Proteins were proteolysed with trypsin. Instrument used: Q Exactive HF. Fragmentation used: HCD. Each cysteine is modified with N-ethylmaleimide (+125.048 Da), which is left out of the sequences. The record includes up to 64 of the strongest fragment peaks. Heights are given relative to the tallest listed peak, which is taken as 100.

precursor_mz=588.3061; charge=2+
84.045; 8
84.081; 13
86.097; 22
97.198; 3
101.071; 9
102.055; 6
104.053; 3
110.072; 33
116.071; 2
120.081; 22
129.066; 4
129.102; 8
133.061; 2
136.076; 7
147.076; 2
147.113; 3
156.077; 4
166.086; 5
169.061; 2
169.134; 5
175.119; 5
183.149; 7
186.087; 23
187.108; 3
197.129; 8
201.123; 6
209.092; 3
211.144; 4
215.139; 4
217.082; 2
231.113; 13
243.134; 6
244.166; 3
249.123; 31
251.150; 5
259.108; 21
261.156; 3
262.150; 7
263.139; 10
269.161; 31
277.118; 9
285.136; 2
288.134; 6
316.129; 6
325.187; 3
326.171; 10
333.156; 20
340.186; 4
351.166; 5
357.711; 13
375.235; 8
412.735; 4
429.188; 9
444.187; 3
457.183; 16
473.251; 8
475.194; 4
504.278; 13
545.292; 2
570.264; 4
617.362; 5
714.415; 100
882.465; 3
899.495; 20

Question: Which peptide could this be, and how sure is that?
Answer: EFGQPIEISR (prob. 99%)

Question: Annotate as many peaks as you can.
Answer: 714.415 = y6, 249.123 = a2, 186.087 = int GQ, 86.097 = imm L/I, 120.081 = imm F, 259.108 = b2-H2O, 899.495 = y8, 333.156 = int FGQ, 357.711 = y6++, 504.278 = y4, 101.071 = imm Q, 277.118 = b2, 84.045 = imm E-H2O, 375.235 = y3, 262.150 = y2, 183.149 = int PI-CO, 201.123 = int IS, 243.134 = int IE, 316.129 = b3-H2O, 102.055 = a1, 617.362 = y5, 175.119 = y1, 215.139 = int IE-CO, 211.144 = int PI, 412.735 = y7-H2O++, 340.186 = int PIE, 444.187 = b4-H2O, 882.465 = y8-NH3

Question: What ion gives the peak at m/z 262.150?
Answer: m/z 262.150, ion y2, the last 2 residues (SR), charge 1+.